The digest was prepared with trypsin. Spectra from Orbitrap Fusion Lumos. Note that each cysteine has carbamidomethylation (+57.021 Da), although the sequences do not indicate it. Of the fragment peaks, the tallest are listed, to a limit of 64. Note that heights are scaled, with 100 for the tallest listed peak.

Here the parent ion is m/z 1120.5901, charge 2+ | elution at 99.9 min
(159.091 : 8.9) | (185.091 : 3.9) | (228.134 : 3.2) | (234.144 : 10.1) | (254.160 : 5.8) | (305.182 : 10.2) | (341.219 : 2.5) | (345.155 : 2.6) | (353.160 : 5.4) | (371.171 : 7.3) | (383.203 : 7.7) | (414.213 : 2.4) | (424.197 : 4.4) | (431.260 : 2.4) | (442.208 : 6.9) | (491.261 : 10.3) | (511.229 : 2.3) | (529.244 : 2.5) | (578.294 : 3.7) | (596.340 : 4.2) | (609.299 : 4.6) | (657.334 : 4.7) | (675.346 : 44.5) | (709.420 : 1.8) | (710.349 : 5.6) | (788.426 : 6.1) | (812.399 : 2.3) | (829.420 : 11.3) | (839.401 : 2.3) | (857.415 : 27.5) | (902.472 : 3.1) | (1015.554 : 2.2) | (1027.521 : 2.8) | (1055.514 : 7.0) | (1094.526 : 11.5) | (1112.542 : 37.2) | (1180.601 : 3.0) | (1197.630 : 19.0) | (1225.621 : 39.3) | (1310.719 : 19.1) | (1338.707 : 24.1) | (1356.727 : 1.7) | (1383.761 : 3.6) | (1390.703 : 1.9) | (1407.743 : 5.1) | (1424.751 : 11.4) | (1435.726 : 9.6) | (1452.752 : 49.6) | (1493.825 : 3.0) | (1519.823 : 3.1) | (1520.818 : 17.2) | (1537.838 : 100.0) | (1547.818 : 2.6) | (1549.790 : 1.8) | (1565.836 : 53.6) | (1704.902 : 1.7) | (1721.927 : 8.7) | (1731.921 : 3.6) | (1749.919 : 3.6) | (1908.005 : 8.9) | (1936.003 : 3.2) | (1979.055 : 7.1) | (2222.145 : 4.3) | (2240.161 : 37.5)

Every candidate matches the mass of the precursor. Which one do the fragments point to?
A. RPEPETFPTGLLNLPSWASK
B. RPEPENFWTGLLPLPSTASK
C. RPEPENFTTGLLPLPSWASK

Answer: A, RPEPETFPTGLLNLPSWASK. Tally of matched b and y ions: 22 for A, 6 for B and 13 for C.

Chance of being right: 99%
Explained peaks: a14 at 1537.84, b14 at 1565.84, b13 at 1452.75, y6 at 675.35, b11 at 1225.62, p at 2240.16, b10 at 1112.54, b7 at 857.42, b12 at 1338.71, a11 at 1197.63, b10-18 at 1094.53, a13 at 1424.75, a7 at 829.42, y4 at 491.26, y3 at 305.18, y2 at 234.14, b13-17 at 1435.73, imm(W) at 159.09, a17 at 1908.01, a16 at 1721.93, b3 at 383.20, int PSW at 371.17, b9 at 1055.51, int PSWA at 442.21, y7 at 788.43, b2 at 254.16, b6 at 710.35, int PSW-18 at 353.16, y6-18 at 657.33, b5 at 609.30, int PTGLLN at 596.34, int PS at 185.09, y5 at 578.29, y13 at 1383.76, b16-18 at 1731.92, b16 at 1749.92, int LN at 228.13, b17 at 1936.00, y8 at 902.47, a9 at 1027.52, int SWA at 345.16, b14-18 at 1547.82, int LLN at 341.22, int PSWAS at 529.24, b7-18 at 839.40, y9 at 1015.55